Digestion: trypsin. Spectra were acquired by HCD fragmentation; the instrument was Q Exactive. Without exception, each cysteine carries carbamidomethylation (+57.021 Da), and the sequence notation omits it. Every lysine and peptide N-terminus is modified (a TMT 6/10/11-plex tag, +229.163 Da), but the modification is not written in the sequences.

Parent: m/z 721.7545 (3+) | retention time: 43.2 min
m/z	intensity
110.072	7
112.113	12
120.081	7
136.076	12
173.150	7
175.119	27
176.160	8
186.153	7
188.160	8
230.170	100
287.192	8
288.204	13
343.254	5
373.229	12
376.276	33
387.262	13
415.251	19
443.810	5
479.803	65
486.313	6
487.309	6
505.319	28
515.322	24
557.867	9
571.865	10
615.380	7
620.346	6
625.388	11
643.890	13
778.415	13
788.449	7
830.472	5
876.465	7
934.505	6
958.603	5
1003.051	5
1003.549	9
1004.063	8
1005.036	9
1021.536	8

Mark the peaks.
376.276 y1 +K, 505.319 y2 +E, 620.346 y3 +D, 778.415 y5 +GT, 934.505 y7 +GV, 1021.536 y8 +S, 373.229 b1 +E[+14.0157], 486.313 b2 +I, 958.603 b4 +KD, 479.803 b4(2+), 515.322 b5(2+) +A, 571.865 b6(2+) +I, 615.380 b7(2+) +S, 643.890 b8(2+) +G, 487.309 y2-H2O, 830.472 y12-H2O(2+), 230.170 cleaved tag

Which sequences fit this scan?
E[+14.0157]IKDAISGVGTDEK, fairly confident, 90%

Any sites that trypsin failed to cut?
Total missed: 1 (after K3).